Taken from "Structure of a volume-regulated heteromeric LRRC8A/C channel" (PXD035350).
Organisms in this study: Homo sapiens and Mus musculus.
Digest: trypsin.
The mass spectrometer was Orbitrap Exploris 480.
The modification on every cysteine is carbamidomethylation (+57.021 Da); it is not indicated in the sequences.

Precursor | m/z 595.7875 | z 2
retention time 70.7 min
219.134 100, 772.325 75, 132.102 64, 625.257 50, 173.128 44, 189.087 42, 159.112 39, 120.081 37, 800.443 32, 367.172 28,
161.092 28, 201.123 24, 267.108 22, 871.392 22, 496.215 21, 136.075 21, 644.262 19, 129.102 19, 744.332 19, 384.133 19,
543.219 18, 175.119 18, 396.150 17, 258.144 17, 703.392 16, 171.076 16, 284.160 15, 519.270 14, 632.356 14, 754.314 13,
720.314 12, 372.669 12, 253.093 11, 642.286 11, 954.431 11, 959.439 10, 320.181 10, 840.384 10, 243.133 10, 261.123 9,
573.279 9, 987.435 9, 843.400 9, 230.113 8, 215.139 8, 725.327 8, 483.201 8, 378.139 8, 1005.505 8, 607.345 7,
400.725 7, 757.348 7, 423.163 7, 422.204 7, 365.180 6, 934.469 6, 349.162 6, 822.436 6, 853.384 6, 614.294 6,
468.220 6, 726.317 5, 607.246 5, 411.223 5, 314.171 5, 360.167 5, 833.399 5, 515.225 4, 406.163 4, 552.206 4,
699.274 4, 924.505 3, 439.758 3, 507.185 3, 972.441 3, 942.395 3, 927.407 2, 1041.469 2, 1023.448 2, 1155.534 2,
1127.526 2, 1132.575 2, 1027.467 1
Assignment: TQHEEFVTSL
Estimated probability: 99%
Next best: none
Precursor mass error: -0.9 ppm
Intensity explained: 56%
Cleavages seen: 8 of 9
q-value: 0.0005
Organism: Homo sapiens
Precursor neutral mass: 1189.560 Da
Peptide ends: one end was not made by the enzyme
Assignments:
120.08	immonium F
132.10	y1
161.09	internal TS-CO
171.08	internal TS-H2O
189.09	internal TS
201.12	y2-H2O
219.13	y2
230.11	b2
267.11	internal HE
320.18	y3
349.16	b3-H2O
367.17	b3
378.14	internal HEE-H2O
396.15	internal HEE
406.16	internal EEF
468.22	a4
496.22	b4
543.22	internal HEEF
607.25	b5-H2O
625.26	b5
744.33	a6
754.31	b6-H2O
772.33	b6
843.40	a7
853.38	b7-H2O
871.39	b7
954.43	b8-H2O
972.44	b8
1041.47	b9-H2O